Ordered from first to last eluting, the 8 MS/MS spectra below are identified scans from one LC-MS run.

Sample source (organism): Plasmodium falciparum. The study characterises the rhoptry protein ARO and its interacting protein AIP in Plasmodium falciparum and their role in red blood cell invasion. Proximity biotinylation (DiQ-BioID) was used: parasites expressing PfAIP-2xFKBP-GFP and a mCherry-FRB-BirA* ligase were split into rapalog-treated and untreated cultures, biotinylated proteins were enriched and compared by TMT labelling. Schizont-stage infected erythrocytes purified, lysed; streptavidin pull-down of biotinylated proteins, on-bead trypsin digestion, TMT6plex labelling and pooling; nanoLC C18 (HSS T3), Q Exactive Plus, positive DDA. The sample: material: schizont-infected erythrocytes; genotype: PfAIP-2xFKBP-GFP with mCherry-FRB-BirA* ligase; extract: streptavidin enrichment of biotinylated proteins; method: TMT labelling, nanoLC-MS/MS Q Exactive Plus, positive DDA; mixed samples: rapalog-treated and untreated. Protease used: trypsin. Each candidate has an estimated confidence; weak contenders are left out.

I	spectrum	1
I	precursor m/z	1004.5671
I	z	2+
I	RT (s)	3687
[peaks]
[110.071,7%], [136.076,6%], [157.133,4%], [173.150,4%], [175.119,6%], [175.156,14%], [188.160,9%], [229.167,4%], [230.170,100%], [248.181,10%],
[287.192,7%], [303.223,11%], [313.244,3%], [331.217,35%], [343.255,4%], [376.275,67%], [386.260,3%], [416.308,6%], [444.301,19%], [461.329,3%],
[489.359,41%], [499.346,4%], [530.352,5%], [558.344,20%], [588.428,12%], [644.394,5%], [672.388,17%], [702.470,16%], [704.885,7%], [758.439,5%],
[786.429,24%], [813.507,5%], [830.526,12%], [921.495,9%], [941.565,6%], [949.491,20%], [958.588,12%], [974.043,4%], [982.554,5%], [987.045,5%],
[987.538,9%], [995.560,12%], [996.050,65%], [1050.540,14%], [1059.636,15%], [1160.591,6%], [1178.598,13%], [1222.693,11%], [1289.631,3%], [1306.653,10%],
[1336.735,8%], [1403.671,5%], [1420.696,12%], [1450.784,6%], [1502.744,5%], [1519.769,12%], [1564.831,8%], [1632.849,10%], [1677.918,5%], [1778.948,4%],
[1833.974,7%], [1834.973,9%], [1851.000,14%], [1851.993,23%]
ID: [TMT6plex]-TLNNNYTQQNVLK[TMT6plex]
How sure: 99%
Molecular formula: C82[13C]8H148N22[15N]2O27
Mass error: +2.1 ppm
Matched intensity: 80%
Cleavages seen: 12 of 12
From protein: SWIB/MDM2 domain-containing protein (PF3D7_0611400, C6KSV9)
Organism: Plasmodium falciparum
Interpreted peaks:
136.08 → Y immonium
230.17 → cleaved tag
303.22 → a1+
331.22 → b1+
376.28 → y1+
416.31 → a2+
444.30 → b2+
489.36 → y2+
530.35 → a3+
558.34 → b3+
588.43 → y3+
644.39 → a4+
672.39 → b4+
702.47 → y4+
758.44 → a5+
786.43 → b5+
813.51 → y5-NH3+
830.53 → y5+
921.50 → a6+
941.57 → y6-NH3+
949.49 → b6+
958.59 → y6+
995.56 → precursor-H2O++
996.05 → precursor-NH3++
1050.54 → b7+
1059.64 → y7+
1160.59 → b8-H2O+
1178.60 → b8+
1222.69 → y8+
1289.63 → b9-NH3+
1306.65 → b9+
1336.74 → y9+
1403.67 → b10-NH3+
1420.70 → b10+
1450.78 → y10+
1502.74 → b11-NH3+
1519.77 → b11+
1564.83 → y11+
1632.85 → b12+
1677.92 → y12+

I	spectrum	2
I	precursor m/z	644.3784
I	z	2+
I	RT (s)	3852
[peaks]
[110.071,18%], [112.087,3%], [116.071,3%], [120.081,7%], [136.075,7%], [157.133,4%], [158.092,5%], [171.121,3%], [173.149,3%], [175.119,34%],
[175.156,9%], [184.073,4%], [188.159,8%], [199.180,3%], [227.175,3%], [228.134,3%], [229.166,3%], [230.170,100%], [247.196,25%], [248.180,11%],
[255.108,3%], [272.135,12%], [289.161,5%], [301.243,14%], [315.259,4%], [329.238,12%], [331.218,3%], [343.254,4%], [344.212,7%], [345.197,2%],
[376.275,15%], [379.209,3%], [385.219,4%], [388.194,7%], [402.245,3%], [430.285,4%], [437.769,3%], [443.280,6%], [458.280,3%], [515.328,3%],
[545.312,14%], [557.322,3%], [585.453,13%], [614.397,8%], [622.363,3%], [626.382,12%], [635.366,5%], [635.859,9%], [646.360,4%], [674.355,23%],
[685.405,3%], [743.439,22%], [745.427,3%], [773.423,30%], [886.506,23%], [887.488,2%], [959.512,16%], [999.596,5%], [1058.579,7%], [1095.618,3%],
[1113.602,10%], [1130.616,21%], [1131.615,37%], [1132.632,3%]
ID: [TMT6plex]-VTDEVLLNR
How sure: 99%
Molecular formula: C53[13C]4H99N14[15N]O18
Mass error: +2.0 ppm
Matched intensity: 56%
Cleavages seen: 8 of 8
From protein: HECT-type E3 ubiquitin transferase (PF3D7_0826100, Q8IB94)
Organism: Plasmodium falciparum
Interpreted peaks:
112.09 → R-NH3 immonium
158.09 → y1-NH3+
175.12 → y1+
230.17 → cleaved tag
272.14 → y2-NH3+
289.16 → y2+
301.24 → a1+
329.24 → b1+
385.22 → y3-NH3+
402.25 → y3+
430.29 → b2+
515.33 → y4+
545.31 → b3+
614.40 → y5+
635.37 → precursor-H2O++
635.86 → precursor-NH3++
646.36 → a4+
674.36 → b4+
743.44 → y6+
745.43 → a5+
773.42 → b5+
886.51 → b6+
959.51 → y8+
999.60 → b7+
1095.62 → b8-H2O+

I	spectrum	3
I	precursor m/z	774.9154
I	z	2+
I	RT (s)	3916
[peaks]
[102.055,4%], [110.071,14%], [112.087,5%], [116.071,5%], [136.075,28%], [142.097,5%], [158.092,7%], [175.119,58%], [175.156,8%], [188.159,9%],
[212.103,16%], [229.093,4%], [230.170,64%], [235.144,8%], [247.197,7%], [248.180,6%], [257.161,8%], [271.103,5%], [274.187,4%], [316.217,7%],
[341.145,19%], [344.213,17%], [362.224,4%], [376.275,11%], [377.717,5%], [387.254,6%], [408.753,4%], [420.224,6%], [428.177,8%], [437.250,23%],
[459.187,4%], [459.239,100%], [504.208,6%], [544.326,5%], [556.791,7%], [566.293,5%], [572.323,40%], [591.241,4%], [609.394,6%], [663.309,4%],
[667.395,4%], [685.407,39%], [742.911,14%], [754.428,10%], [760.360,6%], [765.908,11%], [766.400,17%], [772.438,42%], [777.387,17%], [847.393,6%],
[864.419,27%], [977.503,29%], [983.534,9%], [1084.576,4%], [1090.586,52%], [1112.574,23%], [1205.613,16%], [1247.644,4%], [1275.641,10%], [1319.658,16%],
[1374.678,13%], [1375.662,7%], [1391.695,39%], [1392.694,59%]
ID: [TMT6plex]-NDIISPNEYVR
How sure: 99%
Molecular formula: C65[13C]4H110N17[15N]O22
Mass error: +1.0 ppm
Matched intensity: 74%
Cleavages seen: 9 of 10
From protein: Coatomer subunit beta, putative (PF3D7_1429800, Q8ILG6)
Organism: Plasmodium falciparum
Interpreted peaks:
102.06 → E immonium
112.09 → R-NH3 immonium
136.08 → Y immonium
158.09 → y1-NH3+
175.12 → y1+
212.10 → internal PN
230.17 → cleaved tag
257.16 → y2-NH3+
274.19 → y2+
316.22 → a1+
341.15 → internal PNE
344.21 → b1+
420.22 → y3-NH3+
428.18 → internal SPNE
437.25 → y3+
459.24 → b2+
504.21 → internal PNEY
544.33 → a3+
566.29 → y4+
572.32 → b3+
663.31 → y5-NH3+
667.40 → b4-H2O+
685.41 → b4+
754.43 → b5-H2O+
760.36 → y6-NH3+
765.91 → precursor-H2O++
766.40 → precursor-NH3++
772.44 → b5+
777.39 → y6+
847.39 → y7-NH3+
864.42 → y7+
977.50 → y8+
983.53 → b7+
1084.58 → a8+
1090.59 → y9+
1112.57 → b8+
1205.61 → y10+
1247.64 → a9+
1275.64 → b9+

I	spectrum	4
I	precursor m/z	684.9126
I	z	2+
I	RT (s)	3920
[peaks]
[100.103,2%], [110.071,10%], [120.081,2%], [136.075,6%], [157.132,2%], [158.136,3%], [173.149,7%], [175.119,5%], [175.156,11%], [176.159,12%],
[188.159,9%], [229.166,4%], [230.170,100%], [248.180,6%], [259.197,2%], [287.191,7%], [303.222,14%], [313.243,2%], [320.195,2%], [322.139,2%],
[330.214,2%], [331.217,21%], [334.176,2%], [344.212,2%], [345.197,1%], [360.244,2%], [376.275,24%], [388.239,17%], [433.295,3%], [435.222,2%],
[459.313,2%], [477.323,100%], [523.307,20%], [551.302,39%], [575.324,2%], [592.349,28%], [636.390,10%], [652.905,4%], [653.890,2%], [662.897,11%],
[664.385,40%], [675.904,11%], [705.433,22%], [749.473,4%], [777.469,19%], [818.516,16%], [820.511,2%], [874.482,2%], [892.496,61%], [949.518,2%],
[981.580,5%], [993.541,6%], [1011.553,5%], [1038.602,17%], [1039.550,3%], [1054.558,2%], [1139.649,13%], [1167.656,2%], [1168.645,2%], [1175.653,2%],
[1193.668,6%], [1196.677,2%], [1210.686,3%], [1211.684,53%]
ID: [TMT6plex]-TGYLIDTK[TMT6plex]
How sure: 99%
Molecular formula: C57[13C]8H107N11[15N]2O18
Mass error: +2.9 ppm
Matched intensity: 74%
Cleavages seen: 7 of 7
From protein: EF-hand calcium-binding domain-containing protein, putative (PF3D7_1463900, Q8IKJ8)
Organism: Plasmodium falciparum
Interpreted peaks:
136.08 → Y immonium
230.17 → cleaved tag
303.22 → a1+
331.22 → b1+
334.18 → internal GYL
344.21 → y4-H2O++
360.24 → a2+
376.28 → y1+
388.24 → b2+
459.31 → y2-H2O+
477.32 → y2+
523.31 → a3+
551.30 → b3+
575.32 → y3-NH3+
592.35 → y3+
636.39 → a4+
664.39 → b4+
675.90 → precursor-H2O++
705.43 → y4+
749.47 → a5+
777.47 → b5+
818.52 → y5+
874.48 → b6-H2O+
892.50 → b6+
981.58 → y6+
993.54 → b7+
1038.60 → y7+

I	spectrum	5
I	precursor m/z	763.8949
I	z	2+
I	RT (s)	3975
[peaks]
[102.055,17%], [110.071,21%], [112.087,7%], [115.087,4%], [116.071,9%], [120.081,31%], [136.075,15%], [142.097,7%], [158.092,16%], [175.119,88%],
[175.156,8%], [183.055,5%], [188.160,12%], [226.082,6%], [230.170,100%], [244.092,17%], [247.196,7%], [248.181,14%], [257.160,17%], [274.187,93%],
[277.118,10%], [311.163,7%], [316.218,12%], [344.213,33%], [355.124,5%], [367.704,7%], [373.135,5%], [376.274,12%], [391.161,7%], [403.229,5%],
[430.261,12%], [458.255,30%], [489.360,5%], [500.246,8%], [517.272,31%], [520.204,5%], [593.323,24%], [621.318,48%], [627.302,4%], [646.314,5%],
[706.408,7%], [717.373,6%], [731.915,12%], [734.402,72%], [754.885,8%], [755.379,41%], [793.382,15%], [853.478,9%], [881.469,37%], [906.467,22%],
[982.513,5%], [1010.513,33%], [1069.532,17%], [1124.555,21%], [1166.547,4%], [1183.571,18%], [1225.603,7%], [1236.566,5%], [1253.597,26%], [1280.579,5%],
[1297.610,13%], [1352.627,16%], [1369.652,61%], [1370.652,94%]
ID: [TMT6plex]-NNYLFENEVR
How sure: 99%
Molecular formula: C65[13C]4H104N17[15N]O21
Mass error: +1.6 ppm
Matched intensity: 76%
Cleavages seen: 9 of 9
From protein: Glycerol-3-phosphate dehydrogenase [NAD(+)] (PF3D7_1216200, Q8I5P5)
Organism: Plasmodium falciparum
Interpreted peaks:
102.06 → E immonium
112.09 → R-NH3 immonium
120.08 → F immonium
136.08 → Y immonium
158.09 → y1-NH3+
175.12 → y1+
226.08 → internal EN-H2O
230.17 → cleaved tag
244.09 → internal EN
257.16 → y2-NH3+
274.19 → y2+
277.12 → internal FE
316.22 → a1+
344.21 → b1+
355.12 → internal ENE-H2O
373.14 → internal ENE
391.16 → internal FEN
403.23 → y3+
430.26 → a2+
458.26 → b2+
500.25 → y4-NH3+
517.27 → y4+
520.20 → internal FENE
593.32 → a3+
621.32 → b3+
646.31 → y5+
706.41 → a4+
717.37 → b4-NH3+
734.40 → b4+
754.89 → precursor-H2O++
755.38 → precursor-NH3++
793.38 → y6+
853.48 → a5+
881.47 → b5+
906.47 → y7+
982.51 → a6+
1010.51 → b6+
1069.53 → y8+
1124.56 → b7+
1166.55 → y9-NH3+
1183.57 → y9+
1225.60 → a8+
1236.57 → b8-NH3+
1253.60 → b8+

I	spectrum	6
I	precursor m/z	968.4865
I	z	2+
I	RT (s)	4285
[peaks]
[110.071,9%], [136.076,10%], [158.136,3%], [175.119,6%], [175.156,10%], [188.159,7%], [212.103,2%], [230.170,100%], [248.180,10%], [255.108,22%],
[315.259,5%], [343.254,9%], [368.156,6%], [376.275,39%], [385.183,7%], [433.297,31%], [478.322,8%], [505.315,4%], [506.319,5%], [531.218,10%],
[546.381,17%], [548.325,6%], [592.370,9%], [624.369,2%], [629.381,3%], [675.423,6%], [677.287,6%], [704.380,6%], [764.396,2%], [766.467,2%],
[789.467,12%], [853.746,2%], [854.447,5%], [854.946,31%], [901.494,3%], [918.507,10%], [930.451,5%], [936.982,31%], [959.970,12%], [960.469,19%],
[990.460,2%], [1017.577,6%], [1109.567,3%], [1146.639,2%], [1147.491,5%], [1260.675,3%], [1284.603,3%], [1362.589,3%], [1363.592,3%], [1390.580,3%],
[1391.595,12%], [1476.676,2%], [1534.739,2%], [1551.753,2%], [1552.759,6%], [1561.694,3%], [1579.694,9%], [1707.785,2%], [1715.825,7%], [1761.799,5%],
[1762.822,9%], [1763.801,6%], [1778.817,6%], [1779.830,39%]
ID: [Acetyl]-ADRYENQVENELGK[TMT6plex]
How sure: 99%
Molecular formula: C79[13C]4H131N22[15N]O30
Mass error: +2.5 ppm
Matched intensity: 49%
Cleavages seen: 10 of 13
From protein: 60S ribosomal protein L7, putative (PF3D7_0307200, O97250)
Organism: Plasmodium falciparum
Interpreted peaks:
136.08 → Y immonium
230.17 → cleaved tag
368.16 → b3-NH3+
376.28 → y1+
385.18 → b3+
433.30 → y2+
531.22 → b4-NH3+
546.38 → y3+
675.42 → y4+
677.29 → b5+
789.47 → y5+
854.45 → y12++
918.51 → y6+
959.97 → precursor-NH3++
960.47 → precursor-NH3++ isotope
1017.58 → y7+
1147.49 → b9+
1362.59 → a11+
1363.59 → a11+ isotope
1390.58 → b11+

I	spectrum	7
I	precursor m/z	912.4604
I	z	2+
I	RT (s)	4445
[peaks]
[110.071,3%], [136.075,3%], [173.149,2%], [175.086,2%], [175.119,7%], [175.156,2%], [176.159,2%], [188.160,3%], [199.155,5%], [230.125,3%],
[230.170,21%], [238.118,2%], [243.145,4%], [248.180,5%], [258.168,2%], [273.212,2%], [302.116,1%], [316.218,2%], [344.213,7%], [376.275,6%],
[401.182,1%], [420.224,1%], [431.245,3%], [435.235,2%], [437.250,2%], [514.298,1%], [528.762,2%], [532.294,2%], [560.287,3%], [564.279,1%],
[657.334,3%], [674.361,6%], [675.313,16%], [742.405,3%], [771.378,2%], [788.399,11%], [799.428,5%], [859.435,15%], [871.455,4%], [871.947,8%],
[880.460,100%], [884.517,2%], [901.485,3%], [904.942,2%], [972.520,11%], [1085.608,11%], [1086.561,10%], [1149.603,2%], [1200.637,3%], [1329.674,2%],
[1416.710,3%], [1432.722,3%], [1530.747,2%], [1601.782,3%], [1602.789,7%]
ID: [TMT6plex]-NSEDLAINPGM[Oxidation]YVR
How sure: 95%
Other contenders: [TMT6plex]-NSEDLAINP[Oxidation]GMYVR 5%
Positional isomers that this scan does not fully resolve.
Molecular formula: C75[13C]4H127N20[15N]O26S
Mass error: -1.3 ppm
Matched intensity: 74%
Cleavages seen: 10 of 13
From protein: Calcium-dependent protein kinase 1 (CDPK1, P62344)
Organism: Plasmodium falciparum
Interpreted peaks (best match):
136.08 → Y immonium
175.12 → y1+
230.17 → cleaved tag
302.12 → internal PGM[Oxidation]
316.22 → a1+
344.21 → b1+
420.22 → y3-NH3+
431.25 → b2+
437.25 → y3+
532.29 → a3+
560.29 → b3+
674.36 → y6-CH4SO+
675.31 → b4+
771.38 → b5-NH3+
788.40 → b5+
859.44 → b6+
880.46 → precursor-CH4SO++
901.49 → y8-CH4SO+
972.52 → b7+
1085.61 → y10-CH4SO+
1086.56 → b8+
1149.60 → y10+
1200.64 → y11-CH4SO+
1329.67 → y12-CH4SO+
1416.71 → y13-CH4SO+

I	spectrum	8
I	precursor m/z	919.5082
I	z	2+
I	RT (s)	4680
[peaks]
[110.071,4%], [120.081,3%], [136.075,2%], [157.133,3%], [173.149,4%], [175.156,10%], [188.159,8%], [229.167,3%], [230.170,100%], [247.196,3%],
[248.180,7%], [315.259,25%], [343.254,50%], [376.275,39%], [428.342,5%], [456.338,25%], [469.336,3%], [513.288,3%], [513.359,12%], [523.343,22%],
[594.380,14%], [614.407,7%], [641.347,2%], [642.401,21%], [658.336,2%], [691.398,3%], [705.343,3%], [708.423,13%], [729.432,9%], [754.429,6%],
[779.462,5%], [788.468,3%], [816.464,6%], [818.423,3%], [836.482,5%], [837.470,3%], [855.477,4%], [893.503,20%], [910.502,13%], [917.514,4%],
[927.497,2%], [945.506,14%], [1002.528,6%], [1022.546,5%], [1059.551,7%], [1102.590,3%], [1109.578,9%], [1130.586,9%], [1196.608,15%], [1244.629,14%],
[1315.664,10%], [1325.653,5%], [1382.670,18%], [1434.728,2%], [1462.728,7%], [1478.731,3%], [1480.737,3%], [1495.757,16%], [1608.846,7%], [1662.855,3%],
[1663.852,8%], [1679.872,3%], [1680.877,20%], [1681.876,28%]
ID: [TMT6plex]-LLGESSEGGANAFK[TMT6plex]
How sure: 99%
Molecular formula: C75[13C]8H134N18[15N]2O26
Mass error: +1.7 ppm
Matched intensity: 79%
Cleavages seen: 13 of 13
From protein: aspartate--tRNA ligase (PF3D7_0102900, Q8I2B1)
Organism: Plasmodium falciparum
Interpreted peaks:
120.08 → F immonium
230.17 → cleaved tag
315.26 → a1+
343.25 → b1+
376.28 → y1+
428.34 → a2+
456.34 → b2+
513.36 → b3+
523.34 → y2+
594.38 → y3+
614.41 → a4+
642.40 → b4+
691.40 → y4-NH3+
708.42 → y4+
729.43 → b5+
779.46 → y5+
788.47 → a6+
816.46 → b6+
836.48 → y6+
893.50 → y7+
910.50 → precursor-H2O++
917.51 → a7+
927.50 → b7-H2O+
945.51 → b7+
1002.53 → b8+
1022.55 → y8+
1059.55 → b9+
1102.59 → a10+
1109.58 → y9+
1130.59 → b10+
1196.61 → y10+
1244.63 → b11+
1315.66 → b12+
1325.65 → y11+
1382.67 → y12+
1462.73 → b13+
1478.73 → y13-NH3+
1495.76 → y13+